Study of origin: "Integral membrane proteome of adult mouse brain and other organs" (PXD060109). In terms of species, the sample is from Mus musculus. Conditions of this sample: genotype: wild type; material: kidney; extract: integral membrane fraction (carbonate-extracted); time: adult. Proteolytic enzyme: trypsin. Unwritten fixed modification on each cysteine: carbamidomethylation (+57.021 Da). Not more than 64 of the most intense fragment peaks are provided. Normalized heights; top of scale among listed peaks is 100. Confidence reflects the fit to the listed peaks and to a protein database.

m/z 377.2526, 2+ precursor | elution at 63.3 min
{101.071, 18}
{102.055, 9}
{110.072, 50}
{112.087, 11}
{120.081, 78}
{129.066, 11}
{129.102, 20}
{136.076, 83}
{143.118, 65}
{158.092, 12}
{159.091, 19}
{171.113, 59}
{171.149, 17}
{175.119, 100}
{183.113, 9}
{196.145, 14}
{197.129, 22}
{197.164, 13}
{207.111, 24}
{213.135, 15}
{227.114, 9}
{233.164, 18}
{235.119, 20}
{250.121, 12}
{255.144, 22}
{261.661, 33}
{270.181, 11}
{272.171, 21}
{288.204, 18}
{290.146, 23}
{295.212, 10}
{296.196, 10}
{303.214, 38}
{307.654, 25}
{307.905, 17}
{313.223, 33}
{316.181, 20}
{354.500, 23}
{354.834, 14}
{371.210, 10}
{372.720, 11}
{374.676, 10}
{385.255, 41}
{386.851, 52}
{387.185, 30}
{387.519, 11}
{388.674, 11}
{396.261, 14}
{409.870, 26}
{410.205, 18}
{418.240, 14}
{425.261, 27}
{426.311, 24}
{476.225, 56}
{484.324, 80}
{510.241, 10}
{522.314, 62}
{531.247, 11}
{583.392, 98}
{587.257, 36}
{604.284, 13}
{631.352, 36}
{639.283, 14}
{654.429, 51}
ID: VAVVLPR (0.99)
Molecular formula: C35H64N10O8 | Monoisotopic mass: 752.4909 Da | Precursor error: -0.3 ppm | Bonds covered: 6 of 6 | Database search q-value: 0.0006 | Protein match: Acyl-coenzyme A synthetase ACSM2, mitochondrial (Acsm2, Q8K0L3) | Order taken from the database: none
Ions assigned: [(112.087, "immonium R-NH3"), (143.118, "a2"), (158.092, "y1-NH3"), (171.113, "b2"), (175.119, "y1"), (255.144, "y2-NH3"), (270.181, "b3"), (272.171, "y2"), (385.255, "y3"), (484.324, "y4"), (583.392, "y5"), (654.429, "y6")]
Likely also present: SRHEEHERPPFVAYPHLR [z=6] - y2 288.204, y3 425.261, b4 510.241, y4 522.314, b5 639.283